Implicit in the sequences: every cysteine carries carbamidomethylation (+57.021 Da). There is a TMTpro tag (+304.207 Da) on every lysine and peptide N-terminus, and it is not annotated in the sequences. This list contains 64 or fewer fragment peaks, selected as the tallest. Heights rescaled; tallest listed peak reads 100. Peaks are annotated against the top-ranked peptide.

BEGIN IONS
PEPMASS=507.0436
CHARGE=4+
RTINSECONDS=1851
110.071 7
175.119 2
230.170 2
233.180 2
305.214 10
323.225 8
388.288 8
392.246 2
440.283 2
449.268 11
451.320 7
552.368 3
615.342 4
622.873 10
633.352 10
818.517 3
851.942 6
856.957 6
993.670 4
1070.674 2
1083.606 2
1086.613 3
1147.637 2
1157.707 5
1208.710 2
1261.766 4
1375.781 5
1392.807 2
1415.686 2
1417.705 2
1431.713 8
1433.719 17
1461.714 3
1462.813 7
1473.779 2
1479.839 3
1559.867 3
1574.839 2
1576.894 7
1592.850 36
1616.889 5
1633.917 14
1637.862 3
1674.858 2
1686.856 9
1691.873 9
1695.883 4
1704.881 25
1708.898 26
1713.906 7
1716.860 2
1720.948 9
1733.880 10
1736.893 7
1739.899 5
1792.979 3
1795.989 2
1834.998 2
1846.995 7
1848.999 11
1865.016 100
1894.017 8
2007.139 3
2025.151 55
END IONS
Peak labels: 451.320: y1 +K | 818.517: y4 +PNR | 1261.766: y8 | 1392.807: y9 +M | 1479.839: y10 +S | 1576.894: y11 +P | 1633.917: y12 +G | 392.246: b1 +S | 449.268: b2 +G | 633.352: b4 +PS | 1574.839: b12 | 1070.674: y6-NH3 | 1157.707: y7-NH3 | 622.873: y8-NH3++ | 1375.781: y9-NH3 | 1462.813: y10-NH3 | 1559.867: y11-NH3 | 1616.889: y12-NH3 | 615.342: b4-H2O | 2025.151: parent | 305.214: intact tag
Suggested sequence: SGPSMSSLRPNRK (0.99)
Molecular formula: C73[13C]14H151N23[15N]4O25S
Intensity explained: 31%
Backbone bonds with an ion: 7 of 12
Protein: Elongation factor 1-delta (Eef1d, A0A8I6GJH3)
Location: 363-375
Organism: Rattus norvegicus
Precursor neutral mass: 2024.145 Da
Residues whose order the peaks leave open: S6-R9, P10-R12

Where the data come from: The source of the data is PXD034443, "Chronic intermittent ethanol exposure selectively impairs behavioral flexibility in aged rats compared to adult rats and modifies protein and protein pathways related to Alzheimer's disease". Taxonomy: Rattus norvegicus. Sample details: material: hippocampus; time: aged (70 weeks old at start); tmt mix: ethanol gavage and water gavage rats; fraction: 15. The digestion used trypsin. The instrument in this experiment was Q Exactive HF.